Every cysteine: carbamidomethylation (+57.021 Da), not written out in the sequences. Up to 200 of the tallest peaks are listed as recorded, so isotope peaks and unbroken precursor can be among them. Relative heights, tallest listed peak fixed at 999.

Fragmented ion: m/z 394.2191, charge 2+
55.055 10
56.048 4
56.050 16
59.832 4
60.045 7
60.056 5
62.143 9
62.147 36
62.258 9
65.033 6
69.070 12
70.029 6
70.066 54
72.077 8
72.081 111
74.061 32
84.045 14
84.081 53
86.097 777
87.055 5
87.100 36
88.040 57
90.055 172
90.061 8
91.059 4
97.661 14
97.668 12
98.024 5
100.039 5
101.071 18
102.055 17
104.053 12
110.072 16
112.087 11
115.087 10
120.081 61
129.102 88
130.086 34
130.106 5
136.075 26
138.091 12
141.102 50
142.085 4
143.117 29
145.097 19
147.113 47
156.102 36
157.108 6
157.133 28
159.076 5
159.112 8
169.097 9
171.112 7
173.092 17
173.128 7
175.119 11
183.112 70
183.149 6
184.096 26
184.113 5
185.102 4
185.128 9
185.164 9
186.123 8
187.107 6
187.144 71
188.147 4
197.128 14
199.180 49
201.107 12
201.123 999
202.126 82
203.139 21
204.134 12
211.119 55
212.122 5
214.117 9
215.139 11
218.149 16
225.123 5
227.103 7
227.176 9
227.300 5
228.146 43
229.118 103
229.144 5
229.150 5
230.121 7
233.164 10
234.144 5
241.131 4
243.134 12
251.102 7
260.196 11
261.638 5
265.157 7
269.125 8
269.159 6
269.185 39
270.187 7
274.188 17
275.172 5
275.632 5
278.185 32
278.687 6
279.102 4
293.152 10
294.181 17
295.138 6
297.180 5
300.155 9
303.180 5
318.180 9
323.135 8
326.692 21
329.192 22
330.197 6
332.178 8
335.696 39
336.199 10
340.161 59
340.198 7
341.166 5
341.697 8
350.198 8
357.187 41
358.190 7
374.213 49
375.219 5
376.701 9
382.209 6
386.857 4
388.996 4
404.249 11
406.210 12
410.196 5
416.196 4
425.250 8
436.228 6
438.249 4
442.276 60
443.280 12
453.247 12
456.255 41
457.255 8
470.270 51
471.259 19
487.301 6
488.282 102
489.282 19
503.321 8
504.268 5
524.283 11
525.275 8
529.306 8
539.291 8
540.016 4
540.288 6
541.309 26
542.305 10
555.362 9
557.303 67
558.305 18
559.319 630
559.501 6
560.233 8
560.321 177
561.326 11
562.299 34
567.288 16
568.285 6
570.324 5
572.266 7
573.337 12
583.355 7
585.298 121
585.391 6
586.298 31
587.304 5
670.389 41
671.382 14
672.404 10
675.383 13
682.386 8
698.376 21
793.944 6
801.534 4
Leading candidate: DLARELA - 0.95
Calculated monoisotopic mass: 786.4236 Da | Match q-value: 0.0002 | Observed mass: 786.424 Da | Stretches of unproven order: none
Peak assignments:
84.045	immonium E-H2O
86.097	immonium L/I
87.100	immonium L/I iso1
88.040	a1
90.055	y1
91.059	y1 iso1
102.055	immonium E
112.087	immonium R-NH3
185.128	y2-H2O
201.123	a2
202.126	a2 iso1
203.139	y2
215.139	int(EL-CO)
225.123	int(EL-H2O)
228.146	int(AR)
229.118	b2
229.150	int(AR) iso1
230.121	b2 iso1
243.134	int(EL)
293.152	b5²⁺
300.155	b3
332.178	y3
357.187	int(ARE)
358.190	int(ARE) iso1
438.249	b4-H2O
456.255	b4
457.255	b4 iso1
470.270	y4-H2O
471.259	y4-NH3
488.282	y4
489.282	y4 iso1
541.309	y5-H2O
557.303	a5
558.305	a5 iso1
559.319	y5
560.321	y5 iso1
561.326	y5 iso2
567.288	b5-H2O
585.298	b5
586.298	b5 iso1
587.304	b5 iso2
670.389	a6
672.404	y6
698.376	b6

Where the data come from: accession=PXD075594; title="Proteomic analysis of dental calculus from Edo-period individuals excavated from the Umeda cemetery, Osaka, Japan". Experimental condition: organism: Homo sapiens; material: dental calculus (archaeological). The protease here was trypsin. Fragment spectra were generated by HCD and measured on Q Exactive Plus.